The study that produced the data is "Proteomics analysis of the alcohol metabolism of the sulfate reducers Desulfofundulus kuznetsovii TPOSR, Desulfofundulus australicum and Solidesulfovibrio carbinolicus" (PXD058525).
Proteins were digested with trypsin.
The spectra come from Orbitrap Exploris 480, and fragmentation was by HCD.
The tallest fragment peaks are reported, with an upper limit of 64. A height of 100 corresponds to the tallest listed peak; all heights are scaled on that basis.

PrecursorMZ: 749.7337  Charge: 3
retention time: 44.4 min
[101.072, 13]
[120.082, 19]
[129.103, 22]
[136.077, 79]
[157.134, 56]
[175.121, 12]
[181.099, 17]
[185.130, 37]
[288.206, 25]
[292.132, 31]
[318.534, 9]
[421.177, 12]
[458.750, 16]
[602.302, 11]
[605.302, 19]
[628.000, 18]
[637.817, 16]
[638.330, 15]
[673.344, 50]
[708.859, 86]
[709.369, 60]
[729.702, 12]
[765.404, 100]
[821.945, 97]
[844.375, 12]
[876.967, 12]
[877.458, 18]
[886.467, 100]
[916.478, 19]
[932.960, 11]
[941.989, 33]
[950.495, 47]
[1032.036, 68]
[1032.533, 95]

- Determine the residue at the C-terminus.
  Arginine, written R.

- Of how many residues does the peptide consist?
  It has 20 residues.

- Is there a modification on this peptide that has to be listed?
  Negative.

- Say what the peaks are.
  - 175.121: y1 +R
- 288.206: y2 +L
- 916.478: y7
- 458.750: y7^2
- 602.302: y10^2 +ATD
- 637.817: y11^2 +A
- 673.344: y12^2 +A
- 708.859: y13^2 +A
- 765.404: y14^2 +L
- 821.945: y15^2 +L
- 886.467: y16^2 +E
- 950.495: y17^2 +Q
- 1032.036: y18^2 +Y
- 185.130: b2 +AI
- 605.302: b5 +YQE
- 877.458: y16-H2O^2
- 941.989: y17-NH3^2
- 157.134: a2
- 292.132: internal YQ
- 421.177: internal YQE
- 101.072: imm Q
- 136.077: imm Y
- 1032.533: y18^2 isotope

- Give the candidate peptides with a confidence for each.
  1. AIYQELLAAAATDVERDELR	99%

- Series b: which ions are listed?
  b2 and b5.

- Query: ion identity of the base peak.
  The signal at m/z 765.404 corresponds to y14^2, namely the last 14 residues (LAAAATDVERDELR), charge 2+.

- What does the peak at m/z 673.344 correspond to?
  m/z 673.344 is due to y12^2, that is, the last 12 residues (AAATDVERDELR), charge 2+.